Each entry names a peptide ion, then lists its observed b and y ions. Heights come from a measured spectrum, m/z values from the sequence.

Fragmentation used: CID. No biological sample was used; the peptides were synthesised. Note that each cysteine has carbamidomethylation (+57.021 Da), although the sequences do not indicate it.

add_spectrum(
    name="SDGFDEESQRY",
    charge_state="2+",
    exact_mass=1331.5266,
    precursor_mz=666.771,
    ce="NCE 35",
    mz=[203.07, 260.09, 338.18, 341.66, 407.16, 463.70, 466.24, 522.18, 537.23, 553.27, 565.74, 576.23, 623.25, 651.23, 682.32, 780.27, 811.36, 867.30, 926.39, 995.36, 1073.45, 1130.47, 1151.46],
    intensity=[7, 15, 38, 1, 15, 2, 34, 28, 7, 100, 41, 100, 10, 17, 65, 26, 59, 6, 99, 13, 7, 16, 8],
    annotation=["b_2", "b_3", "y_2", "y_5^2", "b_4", "y_7^2", "y_3", "b_5", "y_8^2", "y_4", "y_9^2", "b_10^2", "y_10^2", "b_6", "y_5", "b_7", "y_6", "b_8", "y_7", "b_9", "y_8", "y_9", "b_10"]
)

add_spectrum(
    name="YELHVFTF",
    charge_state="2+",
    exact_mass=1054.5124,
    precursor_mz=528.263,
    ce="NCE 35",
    mz=[166.09, 267.13, 293.11, 382.21, 395.20, 406.20, 414.20, 445.72, 446.73, 513.27, 543.26, 642.32, 650.33, 763.41, 789.39, 890.44, 892.46],
    intensity=[42, 44, 16, 2, 3, 4, 11, 46, 3, 20, 10, 26, 5, 31, 55, 100, 5],
    annotation=["y_1", "y_2", "b_2", "y_6^2", "b_6^2", "b_3", "y_3", "b_7^2", "y_7^2", "y_4", "b_4", "b_5", "y_5", "y_6", "b_6", "b_7", "y_7"]
)

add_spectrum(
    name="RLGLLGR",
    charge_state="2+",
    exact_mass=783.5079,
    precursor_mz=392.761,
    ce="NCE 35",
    mz=[175.12, 232.14, 270.19, 327.21, 345.22, 440.30, 458.31, 515.33, 553.38, 610.40, 628.41],
    intensity=[41, 7, 7, 4, 11, 33, 4, 63, 74, 74, 100],
    annotation=["y_1", "y_2", "b_2", "b_3", "y_3", "b_4", "y_4", "y_5", "b_5", "b_6", "y_6"]
)

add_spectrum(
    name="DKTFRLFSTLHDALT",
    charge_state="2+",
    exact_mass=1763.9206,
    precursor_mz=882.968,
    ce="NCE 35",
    mz=[556.27, 648.35, 669.36, 673.86, 710.88, 731.38, 761.43, 766.90, 770.40, 823.44, 825.45, 857.44, 908.50, 995.53, 1004.50, 1096.58, 1209.66, 1346.72],
    intensity=[4, 1, 1, 7, 2, 15, 4, 60, 2, 100, 7, 4, 5, 1, 1, 2, 10, 2],
    annotation=["y_5", "b_5", "y_6", "b_11^2", "y_12^2", "b_12^2", "b_6", "b_13^2", "y_7", "b_14^2", "y_14^2", "y_8", "b_7", "b_8", "y_9", "b_9", "b_10", "b_11"]
)